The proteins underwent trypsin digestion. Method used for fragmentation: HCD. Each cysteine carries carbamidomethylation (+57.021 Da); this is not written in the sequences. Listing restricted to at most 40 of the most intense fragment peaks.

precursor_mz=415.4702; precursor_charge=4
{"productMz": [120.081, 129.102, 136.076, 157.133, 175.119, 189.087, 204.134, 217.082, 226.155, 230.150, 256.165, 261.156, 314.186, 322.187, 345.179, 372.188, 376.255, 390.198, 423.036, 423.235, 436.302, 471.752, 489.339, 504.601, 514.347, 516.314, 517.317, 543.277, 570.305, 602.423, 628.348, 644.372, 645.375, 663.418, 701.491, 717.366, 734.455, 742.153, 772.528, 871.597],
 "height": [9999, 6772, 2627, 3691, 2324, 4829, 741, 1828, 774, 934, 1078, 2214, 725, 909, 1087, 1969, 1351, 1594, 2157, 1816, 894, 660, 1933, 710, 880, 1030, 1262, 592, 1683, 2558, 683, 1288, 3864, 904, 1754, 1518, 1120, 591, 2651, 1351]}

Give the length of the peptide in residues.
12 amino acid residues.

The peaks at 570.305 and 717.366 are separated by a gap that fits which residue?
The step is 147.061; phenylalanine (F) has residue mass 147.068 and matches it.

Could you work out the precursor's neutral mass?
A neutral mass of 1657.852 Da follows from (m/z − 1.00728) × 4.

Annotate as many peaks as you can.
120.081 Imm-F; 175.119 y_1+; 423.235 y_3+; 570.305 y_4+; 717.366 y_5+; 322.187 y_2+; 504.601 y_11+++; 471.752 b_7++

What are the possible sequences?
FHREFPKFFTFR
Chance of being right: 0.99

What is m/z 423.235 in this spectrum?
What appears at m/z 423.235 is y_3+, namely the last 3 residues (TFR), charge 1+.

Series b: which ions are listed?
b7.

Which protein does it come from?
Acetyl-CoA carboxylase 1 (ACACA, Q13085), residues 1348 to 1359.

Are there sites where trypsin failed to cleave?
Missed cleavage count: 2; located after R3 and K7.